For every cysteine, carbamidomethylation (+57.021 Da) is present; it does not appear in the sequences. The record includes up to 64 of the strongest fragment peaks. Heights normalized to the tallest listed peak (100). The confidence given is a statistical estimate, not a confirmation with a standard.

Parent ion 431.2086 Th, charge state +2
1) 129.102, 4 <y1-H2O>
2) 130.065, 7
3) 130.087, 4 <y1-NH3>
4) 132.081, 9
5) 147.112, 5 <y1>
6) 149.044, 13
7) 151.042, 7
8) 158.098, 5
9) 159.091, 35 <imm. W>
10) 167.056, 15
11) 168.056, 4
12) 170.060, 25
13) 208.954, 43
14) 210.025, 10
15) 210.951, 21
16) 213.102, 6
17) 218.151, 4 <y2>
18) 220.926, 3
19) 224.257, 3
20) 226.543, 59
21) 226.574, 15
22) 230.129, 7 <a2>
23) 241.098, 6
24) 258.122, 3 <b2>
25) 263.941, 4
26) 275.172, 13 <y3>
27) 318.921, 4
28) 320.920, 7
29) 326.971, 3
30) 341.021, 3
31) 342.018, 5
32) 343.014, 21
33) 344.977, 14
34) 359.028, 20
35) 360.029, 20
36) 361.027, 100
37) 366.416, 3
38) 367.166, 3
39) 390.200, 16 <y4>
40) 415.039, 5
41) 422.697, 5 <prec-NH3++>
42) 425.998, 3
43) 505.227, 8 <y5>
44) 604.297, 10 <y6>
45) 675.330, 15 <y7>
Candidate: WAVDN[Deamidated]GAK (prob. 0.99)
Elemental formula: C38H56N10O13
Calculated mass: 860.4028 Da
Mass error: -0.2 ppm
Explained intensity: 22%
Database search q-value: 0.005
Organism: Fervidobacterium islandicum
Observed mass: 860.403 Da

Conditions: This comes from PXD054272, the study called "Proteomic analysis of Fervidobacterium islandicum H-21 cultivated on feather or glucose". The analysed material came from Fervidobacterium islandicum. Recorded for this sample: strain: H-21; genome: CP126499. The protease here was trypsin. The peptides were measured on Orbitrap Exploris 480.